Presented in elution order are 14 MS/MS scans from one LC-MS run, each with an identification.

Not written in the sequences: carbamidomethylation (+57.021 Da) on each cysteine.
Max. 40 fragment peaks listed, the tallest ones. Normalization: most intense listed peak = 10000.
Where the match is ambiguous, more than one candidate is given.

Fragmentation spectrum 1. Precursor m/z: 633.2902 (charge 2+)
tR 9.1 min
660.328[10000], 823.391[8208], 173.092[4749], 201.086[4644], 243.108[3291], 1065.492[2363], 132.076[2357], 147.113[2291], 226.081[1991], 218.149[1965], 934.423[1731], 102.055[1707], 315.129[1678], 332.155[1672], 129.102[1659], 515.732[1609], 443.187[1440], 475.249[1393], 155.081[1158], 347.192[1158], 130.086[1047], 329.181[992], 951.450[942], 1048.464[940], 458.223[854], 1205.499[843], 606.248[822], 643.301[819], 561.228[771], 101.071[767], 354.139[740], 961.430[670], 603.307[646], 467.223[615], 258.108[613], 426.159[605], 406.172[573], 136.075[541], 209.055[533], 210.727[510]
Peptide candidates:
* AENQYGQQEAK, probability 99%
Matched intensity: 82%
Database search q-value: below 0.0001
Peak labels: 147.11 y_1 | 218.15 y_2 | 347.19 y_3 | 475.25 y_4 | 603.31 y_5 | 660.33 y_6 | 823.39 y_7 | 951.45 y_8 | 1065.49 y_9 | 201.09 b_2 | 315.13 b_3 | 443.19 b_4 | 606.25 b_5 | 129.10 y_1-H2O | 130.09 y_1-NH3 | 329.18 y_3-H2O | 458.22 y_4-NH3 | 643.30 y_6-NH3 | 934.42 y_8-NH3 | 467.22 y_8-H2O(2+) | 1048.46 y_9-NH3 | 426.16 b_4-NH3 | 173.09 a_2 | 243.11 int. NQ | 258.11 int. QE | 406.17 int. NQY | 101.07 imm(Q) | 102.06 imm(E) | 136.08 imm(Y)

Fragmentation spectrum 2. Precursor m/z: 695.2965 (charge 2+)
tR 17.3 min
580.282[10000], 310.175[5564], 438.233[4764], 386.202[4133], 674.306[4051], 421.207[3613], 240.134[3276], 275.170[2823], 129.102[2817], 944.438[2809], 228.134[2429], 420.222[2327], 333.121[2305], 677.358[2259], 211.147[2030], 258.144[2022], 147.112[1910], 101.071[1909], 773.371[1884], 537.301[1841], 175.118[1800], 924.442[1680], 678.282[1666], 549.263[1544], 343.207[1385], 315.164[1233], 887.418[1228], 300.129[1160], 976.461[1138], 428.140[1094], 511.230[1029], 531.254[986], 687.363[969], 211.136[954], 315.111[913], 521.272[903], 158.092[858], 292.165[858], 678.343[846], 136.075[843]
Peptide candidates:
* GGDDTGNVSEDAPR, probability 90%
Matched intensity: 17%
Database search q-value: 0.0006
From protein: Uncharacterized protein LOC116288302 (LOC116288302, A0A6P8HED8)
Peak labels: 175.12 y_1 | 343.21 y_3 | 674.31 y_6 | 773.37 y_7 | 887.42 y_8 | 944.44 y_9 | 158.09 y_1-NH3 | 428.14 b_5-H2O

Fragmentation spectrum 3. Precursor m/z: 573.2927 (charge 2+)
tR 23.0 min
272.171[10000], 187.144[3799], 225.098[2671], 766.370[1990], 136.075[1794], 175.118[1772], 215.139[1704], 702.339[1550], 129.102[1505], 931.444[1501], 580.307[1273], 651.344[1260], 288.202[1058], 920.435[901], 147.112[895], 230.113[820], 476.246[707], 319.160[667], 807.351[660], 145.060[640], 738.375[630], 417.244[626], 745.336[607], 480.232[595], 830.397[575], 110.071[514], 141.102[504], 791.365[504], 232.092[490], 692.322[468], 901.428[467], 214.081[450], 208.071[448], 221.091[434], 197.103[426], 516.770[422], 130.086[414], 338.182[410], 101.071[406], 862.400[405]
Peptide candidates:
* TLTQSVEDPR, probability 99%
Matched intensity: 47%
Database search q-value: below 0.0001
From protein: Glutathione hydrolase 1 proenzyme-like (LOC116287880, A0A6P8H4U7)
Peak labels: 175.12 y_1 | 272.17 y_2 | 702.34 y_6 | 830.40 y_7 | 931.44 y_8 | 215.14 b_2 | 187.14 a_2 | 230.11 int. TQ | 101.07 imm(Q)
Looks chimeric with: SHIDEMIGDK, 2+, precursor 572.77. Ions: 147.11 y_1 | 225.10 b_2 | 319.16 y_3 | 338.18 b_3 | 692.32 y_6 | 807.35 y_7 | 920.44 y_8

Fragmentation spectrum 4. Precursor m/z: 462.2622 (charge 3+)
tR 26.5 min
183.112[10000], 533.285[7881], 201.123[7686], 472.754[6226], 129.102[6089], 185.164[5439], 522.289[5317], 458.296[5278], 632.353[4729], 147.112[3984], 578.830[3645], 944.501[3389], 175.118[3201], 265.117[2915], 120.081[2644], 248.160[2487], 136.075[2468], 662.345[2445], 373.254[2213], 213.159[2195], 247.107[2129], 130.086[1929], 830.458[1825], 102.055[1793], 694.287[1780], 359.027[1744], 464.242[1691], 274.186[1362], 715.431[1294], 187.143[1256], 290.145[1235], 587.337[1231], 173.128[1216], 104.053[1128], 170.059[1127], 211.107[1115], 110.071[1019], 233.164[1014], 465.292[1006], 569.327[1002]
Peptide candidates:
* EVLVNDKEPLTK, probability 99%
Matched intensity: 54%
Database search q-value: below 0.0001
From protein: Poly [ADP-ribose] polymerase tankyrase-like (LOC116301320, A0A6P8IH97)
Peak labels: 147.11 y_1 | 248.16 y_2 | 458.30 y_4 | 587.34 y_5 | 715.43 y_6 | 830.46 y_7 | 944.50 y_8 | 472.75 y_8(2+) | 522.29 y_9(2+) | 578.83 y_10(2+) | 464.24 b_8(2+) | 129.10 y_1-H2O | 130.09 y_1-NH3 | 569.33 y_5-H2O | 211.11 b_2-H2O | 102.06 a_1 | 201.12 a_2 | 185.16 int. VL-CO | 213.16 int. VL

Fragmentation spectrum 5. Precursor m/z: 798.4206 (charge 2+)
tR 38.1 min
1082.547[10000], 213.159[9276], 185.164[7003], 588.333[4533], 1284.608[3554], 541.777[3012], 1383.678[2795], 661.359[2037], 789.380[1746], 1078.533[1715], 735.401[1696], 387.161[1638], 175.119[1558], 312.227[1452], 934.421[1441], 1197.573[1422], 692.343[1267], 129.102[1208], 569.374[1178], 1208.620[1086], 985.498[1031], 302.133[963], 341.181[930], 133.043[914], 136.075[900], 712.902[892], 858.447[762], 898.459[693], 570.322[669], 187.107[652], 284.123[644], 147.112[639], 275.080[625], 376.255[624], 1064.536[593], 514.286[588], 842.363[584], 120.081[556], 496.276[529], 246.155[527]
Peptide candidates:
* IVVSDPSYFPDKTK, probability 99%
Matched intensity: 77%
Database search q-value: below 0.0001
From protein: Rab GDP dissociation inhibitor (LOC116301660, A0A6P8IIN4)
Peak labels: 147.11 y_1 | 376.26 y_3 | 588.33 y_5 | 735.40 y_6 | 898.46 y_7 | 985.50 y_8 | 1082.55 y_9 | 541.78 y_9(2+) | 1197.57 y_10 | 1284.61 y_11 | 1383.68 y_12 | 692.34 y_12(2+) | 213.16 b_2 | 312.23 b_3 | 514.29 b_5 | 129.10 y_1-H2O | 570.32 y_5-H2O | 1064.54 y_9-H2O | 496.28 b_5-H2O | 185.16 a_2 | 187.11 int. VS | 284.12 int. VSD-H2O | 302.13 int. VSD | 341.18 int. PDK | 120.08 imm(F) | 136.08 imm(Y)

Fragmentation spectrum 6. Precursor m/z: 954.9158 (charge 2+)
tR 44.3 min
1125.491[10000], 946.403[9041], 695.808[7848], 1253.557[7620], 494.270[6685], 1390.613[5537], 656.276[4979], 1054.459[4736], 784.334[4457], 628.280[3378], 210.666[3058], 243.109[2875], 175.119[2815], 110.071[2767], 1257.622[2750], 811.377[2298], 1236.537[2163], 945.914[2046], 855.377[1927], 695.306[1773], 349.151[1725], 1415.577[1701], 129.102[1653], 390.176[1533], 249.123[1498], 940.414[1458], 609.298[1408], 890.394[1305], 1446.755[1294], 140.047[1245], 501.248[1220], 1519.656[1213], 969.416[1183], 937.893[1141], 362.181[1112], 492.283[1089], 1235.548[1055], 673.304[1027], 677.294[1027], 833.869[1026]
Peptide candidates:
* AGNFEHQANEMADTAFR, probability 99%
Matched intensity: 81%
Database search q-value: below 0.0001
From protein: Vinculin (LOC116293823, A0A6P8HPZ5)
Peak labels: 175.12 y_1 | 494.27 y_4 | 609.30 y_5 | 811.38 y_7 | 940.41 y_8 | 1054.46 y_9 | 1125.49 y_10 | 1253.56 y_11 | 1390.61 y_12 | 695.81 y_12(2+) | 1519.66 y_13 | 833.87 y_14(2+) | 243.11 b_3 | 390.18 b_4 | 656.28 b_6 | 784.33 b_7 | 855.38 b_8 | 969.42 b_9 | 1415.58 b_13 | 1235.55 y_11-H2O | 1236.54 y_11-NH3 | 362.18 a_4 | 628.28 a_6 | 945.91 precursor-H2O(2+) | 946.40 precursor-NH3(2+) | 110.07 imm(H)

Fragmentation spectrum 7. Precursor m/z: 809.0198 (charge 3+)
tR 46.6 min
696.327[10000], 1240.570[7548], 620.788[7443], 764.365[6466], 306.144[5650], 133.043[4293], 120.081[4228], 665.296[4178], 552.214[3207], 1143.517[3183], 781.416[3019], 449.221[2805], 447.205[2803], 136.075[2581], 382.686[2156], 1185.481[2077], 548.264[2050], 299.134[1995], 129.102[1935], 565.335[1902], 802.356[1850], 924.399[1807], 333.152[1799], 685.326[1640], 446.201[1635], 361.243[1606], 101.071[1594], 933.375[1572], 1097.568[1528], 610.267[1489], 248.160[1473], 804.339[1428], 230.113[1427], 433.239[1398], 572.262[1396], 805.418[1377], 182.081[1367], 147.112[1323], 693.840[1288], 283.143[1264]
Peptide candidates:
* HGDQNLVCTCPPLESYDYEK, probability 90%
Matched intensity: 53%
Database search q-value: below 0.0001
From protein: Glycine cleavage system P protein (LOC116297113, A0A6P8I0T1)
Peak labels: 147.11 y_1 | 804.34 y_6 | 933.38 y_7 | 1143.52 y_9 | 572.26 y_9(2+) | 1240.57 y_10 | 620.79 y_10(2+) | 552.21 b_5 | 665.30 b_6 | 333.15 b_6(2+) | 764.37 b_7 | 382.69 b_7(2+) | 924.40 b_8 | 1185.48 b_10 | 129.10 y_1-H2O | 802.36 b_14-H2O(2+) | 101.07 imm(Q) | 133.04 imm(C(cam)) | 136.08 imm(Y)

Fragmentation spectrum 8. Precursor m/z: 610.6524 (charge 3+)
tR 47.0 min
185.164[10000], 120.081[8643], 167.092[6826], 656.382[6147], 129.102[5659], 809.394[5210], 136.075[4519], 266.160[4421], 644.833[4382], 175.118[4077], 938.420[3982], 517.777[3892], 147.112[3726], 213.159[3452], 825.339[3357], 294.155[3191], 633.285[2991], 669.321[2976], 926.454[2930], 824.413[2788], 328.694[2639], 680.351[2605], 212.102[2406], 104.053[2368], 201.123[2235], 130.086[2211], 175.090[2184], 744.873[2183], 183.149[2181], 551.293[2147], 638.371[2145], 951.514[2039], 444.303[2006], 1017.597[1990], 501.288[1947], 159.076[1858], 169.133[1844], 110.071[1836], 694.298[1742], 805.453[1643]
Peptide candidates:
* VIEEAPSSFVDPDLRR, probability 90%
Matched intensity: 42%
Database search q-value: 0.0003
From protein: Propionyl-CoA carboxylase alpha chain, mitochondrial (LOC116286391, A0A6P8GWY6)
Peak labels: 175.12 y_1 | 444.30 y_3 | 656.38 y_5 | 328.69 y_5(2+) | 644.83 y_11(2+) | 680.35 y_12(2+) | 744.87 y_13(2+) | 809.39 y_14(2+) | 213.16 b_2 | 638.37 y_5-H2O | 185.16 a_2 | 633.29 int. PSSFVD | 120.08 imm(F)

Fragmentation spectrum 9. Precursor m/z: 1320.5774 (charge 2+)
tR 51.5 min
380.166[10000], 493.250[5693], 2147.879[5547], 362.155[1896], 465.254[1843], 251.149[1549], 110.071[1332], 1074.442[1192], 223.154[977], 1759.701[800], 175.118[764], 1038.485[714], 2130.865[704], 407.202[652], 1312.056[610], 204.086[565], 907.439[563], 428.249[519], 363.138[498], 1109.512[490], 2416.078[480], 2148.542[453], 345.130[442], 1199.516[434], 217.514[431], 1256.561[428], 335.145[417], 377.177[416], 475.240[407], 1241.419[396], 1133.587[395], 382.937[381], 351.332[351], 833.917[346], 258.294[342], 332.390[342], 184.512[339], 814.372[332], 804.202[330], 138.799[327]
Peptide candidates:
* NQHIPQYCGSCWAMGTTSALSDR, probability 90%
Matched intensity: 82%
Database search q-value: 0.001
From protein: cathepsin X (LOC116298646, A0A6P8I3A7)
Peak labels: 175.12 y_1 | 377.18 y_3 | 907.44 y_9 | 1038.49 y_10 | 1109.51 y_11 | 1759.70 y_16 | 2147.88 y_19 | 1074.44 y_19(2+) | 1199.52 y_21(2+) | 380.17 b_3 | 493.25 b_4 | 2130.87 y_19-NH3 | 362.16 b_3-H2O | 363.14 b_3-NH3 | 475.24 b_4-H2O | 465.25 a_4 | 1312.06 precursor-NH3(2+) | 223.15 int. HI-CO | 251.15 int. HI | 110.07 imm(H)

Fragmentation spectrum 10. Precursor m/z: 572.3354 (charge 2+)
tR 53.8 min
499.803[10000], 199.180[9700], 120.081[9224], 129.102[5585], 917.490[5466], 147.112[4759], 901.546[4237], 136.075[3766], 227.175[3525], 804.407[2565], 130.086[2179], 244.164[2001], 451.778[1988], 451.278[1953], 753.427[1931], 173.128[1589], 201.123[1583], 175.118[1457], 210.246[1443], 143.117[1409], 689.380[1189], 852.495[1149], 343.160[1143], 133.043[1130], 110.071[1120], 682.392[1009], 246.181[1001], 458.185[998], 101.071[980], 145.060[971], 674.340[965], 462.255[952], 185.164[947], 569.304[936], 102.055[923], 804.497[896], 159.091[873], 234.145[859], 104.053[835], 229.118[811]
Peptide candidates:
* IIIDNIDISK, probability 99%
Matched intensity: 41%
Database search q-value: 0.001
From protein: ABC-type glutathione-S-conjugate transporter (LOC116303132, A0A6P8INL7)
Peak labels: 147.11 y_1 | 234.15 y_2 | 462.26 y_4 | 689.38 y_6 | 804.41 y_7 | 917.49 y_8 | 227.18 b_2 | 129.10 y_1-H2O | 130.09 y_1-NH3 | 199.18 a_2 | 343.16 int. IDN | 458.19 int. DNID

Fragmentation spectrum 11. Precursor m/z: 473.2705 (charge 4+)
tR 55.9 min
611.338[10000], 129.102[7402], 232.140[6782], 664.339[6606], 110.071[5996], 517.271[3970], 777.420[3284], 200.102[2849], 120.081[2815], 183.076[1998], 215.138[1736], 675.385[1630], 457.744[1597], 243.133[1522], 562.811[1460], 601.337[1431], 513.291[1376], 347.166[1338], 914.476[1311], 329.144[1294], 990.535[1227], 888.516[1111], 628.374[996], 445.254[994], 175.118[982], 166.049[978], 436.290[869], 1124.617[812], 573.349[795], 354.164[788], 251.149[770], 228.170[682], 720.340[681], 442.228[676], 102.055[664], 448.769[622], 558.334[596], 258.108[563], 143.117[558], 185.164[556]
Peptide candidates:
* AQELVKPPIHLFGIDGR, probability 99%
Matched intensity: 78%
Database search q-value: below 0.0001
From protein: Oligomycin sensitivity conferral protein (LOC116305289, A0A6P8IVB4)
Peak labels: 175.12 y_1 | 232.14 y_2 | 347.17 y_3 | 517.27 y_5 | 664.34 y_6 | 777.42 y_7 | 914.48 y_8 | 457.74 y_8(2+) | 1124.62 y_10 | 562.81 y_10(2+) | 611.34 y_11(2+) | 675.39 y_12(2+) | 200.10 b_2 | 329.14 b_3 | 442.23 b_4 | 183.08 b_2-NH3 | 215.14 int. EL-CO | 228.17 int. VK | 243.13 int. EL | 251.15 int. IH | 258.11 int. QE | 436.29 int. KPPI | 445.25 int. PPIH | 558.33 int. PPIHL | 102.06 imm(E) | 110.07 imm(H) | 120.08 imm(F)

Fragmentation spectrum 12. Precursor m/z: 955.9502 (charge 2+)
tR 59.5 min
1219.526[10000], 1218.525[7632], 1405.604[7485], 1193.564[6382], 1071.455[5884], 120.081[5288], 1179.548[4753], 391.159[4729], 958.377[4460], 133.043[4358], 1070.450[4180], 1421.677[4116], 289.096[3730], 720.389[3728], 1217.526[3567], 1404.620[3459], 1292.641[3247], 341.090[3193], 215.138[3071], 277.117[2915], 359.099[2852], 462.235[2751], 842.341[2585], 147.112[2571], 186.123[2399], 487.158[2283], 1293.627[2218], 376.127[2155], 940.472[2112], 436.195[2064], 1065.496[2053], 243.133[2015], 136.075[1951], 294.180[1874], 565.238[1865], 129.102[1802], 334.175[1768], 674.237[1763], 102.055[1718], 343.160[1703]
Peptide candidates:
* FENVELNTDEPTEVFK, probability 99%
Matched intensity: 28%
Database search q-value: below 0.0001
From protein: Ubiquitin carboxyl-terminal hydrolase (LOC116289644, A0A6P8HA51)
Peak labels: 147.11 y_1 | 294.18 y_2 | 720.39 y_6 | 1179.55 y_10 | 1292.64 y_11 | 1421.68 y_12 | 277.12 b_2 | 391.16 b_3 | 129.10 y_1-H2O | 343.16 int. ENV | 102.06 imm(E) | 120.08 imm(F)
Looks chimeric with: ESCQWFLDNYETCR, 2+, precursor 954.38. Ions: 436.20 y_3 | 565.24 y_4 | 842.34 y_6 | 1070.45 y_8 | 1217.53 y_9

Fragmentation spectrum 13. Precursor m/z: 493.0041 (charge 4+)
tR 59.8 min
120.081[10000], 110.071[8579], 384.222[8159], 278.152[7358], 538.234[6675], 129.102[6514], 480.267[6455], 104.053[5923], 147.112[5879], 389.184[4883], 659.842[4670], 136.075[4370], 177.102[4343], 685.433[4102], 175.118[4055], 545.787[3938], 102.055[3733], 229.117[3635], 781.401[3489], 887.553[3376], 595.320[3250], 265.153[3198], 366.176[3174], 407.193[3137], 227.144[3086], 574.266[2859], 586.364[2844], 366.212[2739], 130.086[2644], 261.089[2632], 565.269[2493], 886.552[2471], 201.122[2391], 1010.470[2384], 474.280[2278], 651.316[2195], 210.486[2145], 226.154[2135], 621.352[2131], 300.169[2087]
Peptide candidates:
* KPGTPIDLHMVEIMEMK, probability 99%
Matched intensity: 65%
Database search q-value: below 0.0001
From protein: T-complex protein 1 subunit zeta-like (LOC116290380, A0A6P8HKX7)
Peak labels: 147.11 y_1 | 278.15 y_2 | 407.19 y_3 | 538.23 y_4 | 651.32 y_5 | 1010.47 y_8 | 574.27 y_9(2+) | 226.15 b_2 | 384.22 b_4 | 480.27 b_9(2+) | 545.79 b_10(2+) | 595.32 b_11(2+) | 659.84 b_12(2+) | 129.10 y_1-H2O | 130.09 y_1-NH3 | 389.18 y_3-H2O | 366.21 b_4-H2O | 201.12 int. ID-CO | 229.12 int. ID | 261.09 int. ME | 366.18 int. DLH | 102.06 imm(E) | 104.05 imm(M) | 110.07 imm(H)

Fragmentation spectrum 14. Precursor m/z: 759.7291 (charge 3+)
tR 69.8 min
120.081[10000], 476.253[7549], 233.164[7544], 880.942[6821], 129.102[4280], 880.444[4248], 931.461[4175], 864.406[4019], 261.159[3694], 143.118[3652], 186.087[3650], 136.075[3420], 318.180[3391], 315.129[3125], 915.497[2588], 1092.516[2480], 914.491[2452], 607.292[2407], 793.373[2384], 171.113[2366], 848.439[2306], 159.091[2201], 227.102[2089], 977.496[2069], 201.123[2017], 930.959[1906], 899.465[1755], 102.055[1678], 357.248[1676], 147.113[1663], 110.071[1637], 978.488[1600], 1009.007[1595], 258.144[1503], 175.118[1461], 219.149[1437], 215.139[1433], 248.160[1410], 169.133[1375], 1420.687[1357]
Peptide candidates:
* LFGVTPEIEAEIEKEM[+15.9949]GQIK, probability 90%
Matched intensity: 53%
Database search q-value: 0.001
From protein: ATP synthase-coupling factor 6, mitochondrial-like (LOC116295973, A0A6P8HWS3)
Peak labels: 147.11 y_1 | 978.49 y_8 | 1420.69 y_12 | 880.44 y_15(2+) | 930.96 y_16(2+) | 1009.01 y_18(2+) | 261.16 b_2 | 318.18 b_3 | 129.10 y_1-H2O | 914.49 y_8-CH4SO | 848.44 y_15-CH4SO(2+) | 233.16 a_2 | 258.14 int. GVT | 102.06 imm(E) | 120.08 imm(F) | 880.94 y_15(2+) iso1 | 915.50 y_8-CH4SO iso1 | 931.46 y_16(2+) iso1

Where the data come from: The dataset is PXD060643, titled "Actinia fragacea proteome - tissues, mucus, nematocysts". Species sampled: Actinia fragacea. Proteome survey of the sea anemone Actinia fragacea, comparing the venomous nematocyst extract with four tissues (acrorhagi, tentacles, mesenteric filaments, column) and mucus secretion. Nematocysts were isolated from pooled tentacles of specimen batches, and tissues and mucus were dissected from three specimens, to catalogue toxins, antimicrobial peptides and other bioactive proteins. Sample details: material: nematocysts; extract: SDT buffer protein extract, trypsin digest. Peptides were generated by digestion with trypsin. Mass spectrometer used: Q Exactive HF.